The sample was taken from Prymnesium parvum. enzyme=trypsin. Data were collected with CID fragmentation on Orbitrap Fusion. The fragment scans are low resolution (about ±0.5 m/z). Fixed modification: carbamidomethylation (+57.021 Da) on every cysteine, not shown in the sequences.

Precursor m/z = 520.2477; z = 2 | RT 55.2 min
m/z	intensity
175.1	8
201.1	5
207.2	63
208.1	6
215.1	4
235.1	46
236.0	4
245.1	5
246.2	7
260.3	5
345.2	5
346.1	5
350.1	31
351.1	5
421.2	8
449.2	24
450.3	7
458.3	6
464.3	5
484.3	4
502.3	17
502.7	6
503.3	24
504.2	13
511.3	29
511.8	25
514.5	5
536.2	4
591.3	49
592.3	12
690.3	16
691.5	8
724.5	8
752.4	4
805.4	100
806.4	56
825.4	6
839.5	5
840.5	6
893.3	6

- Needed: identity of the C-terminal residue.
  K, that is, lysine.

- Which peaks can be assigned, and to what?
  246.2 = y2 +VK, 504.2 = y4 +EE, 591.3 = y5 +S, 690.3 = y6 +V, 805.4 = y7 +D, 235.1 = b2 +SF, 350.1 = b3 +D, 449.2 = b4 +V, 536.2 = b5 +S, 893.3 = b8 +EEV, 207.2 = a2, 421.2 = a4, 511.3 = parent-H2O++, 351.1 = b3 iso1, 450.3 = b4 iso1, 592.3 = y5 iso1, 691.5 = y6 iso1, 806.4 = y7 iso1

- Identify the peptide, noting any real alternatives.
  SFDVSEEVK
Match confidence: 0.99

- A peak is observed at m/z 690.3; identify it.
  The peak at m/z 690.3 comes from y6, that is, the last 6 residues (VSEEVK), charge 1+.

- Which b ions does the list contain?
  b2, b3, b4, b5 and b8.

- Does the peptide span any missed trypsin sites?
  Missed sites: 0.

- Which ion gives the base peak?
  The peak at m/z 805.4 belongs to y7, i.e. the last 7 residues (DVSEEVK), charge 1+.